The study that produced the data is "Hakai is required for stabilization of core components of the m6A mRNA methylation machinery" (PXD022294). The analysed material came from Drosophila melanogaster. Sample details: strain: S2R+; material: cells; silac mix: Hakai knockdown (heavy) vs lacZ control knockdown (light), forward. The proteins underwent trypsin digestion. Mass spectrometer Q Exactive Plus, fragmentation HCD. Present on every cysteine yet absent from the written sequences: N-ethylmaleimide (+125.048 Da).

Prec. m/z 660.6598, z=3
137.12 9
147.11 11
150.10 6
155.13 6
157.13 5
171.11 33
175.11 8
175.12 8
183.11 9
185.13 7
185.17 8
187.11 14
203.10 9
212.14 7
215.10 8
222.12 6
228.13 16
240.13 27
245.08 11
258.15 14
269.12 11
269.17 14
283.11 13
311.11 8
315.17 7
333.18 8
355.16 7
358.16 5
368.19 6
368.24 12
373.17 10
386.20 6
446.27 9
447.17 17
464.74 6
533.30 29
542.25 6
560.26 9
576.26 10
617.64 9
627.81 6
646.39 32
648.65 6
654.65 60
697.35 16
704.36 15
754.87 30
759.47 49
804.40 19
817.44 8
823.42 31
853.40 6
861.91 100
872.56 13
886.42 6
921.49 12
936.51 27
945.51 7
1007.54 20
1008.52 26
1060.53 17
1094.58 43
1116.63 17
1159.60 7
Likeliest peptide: (+42.01)-SKDVDSFVDQLKNEGEK
Confidence: favoured, 80%
Next best: something unlisted [outside chance, 20%]
Measured neutral mass: 1978.958 Da
Peak identities: y1 (147.11), b2-H2O (240.13), b2 (258.15), y3-H2O (315.17), y3 (333.18), b3-H2O (355.16), b3 (373.17), y8-NH3 2+ (464.74), y5 (576.26), y16 3+ (617.64), precursor-H2O 3+ (654.65), y12 2+ (697.35), y6 (704.36), y13 2+ (754.87), y14 2+ (804.40), y7 (817.44), y15-NH3 2+ (853.40), y15 2+ (861.91), y8 (945.51), y9 (1060.53), y10 (1159.60)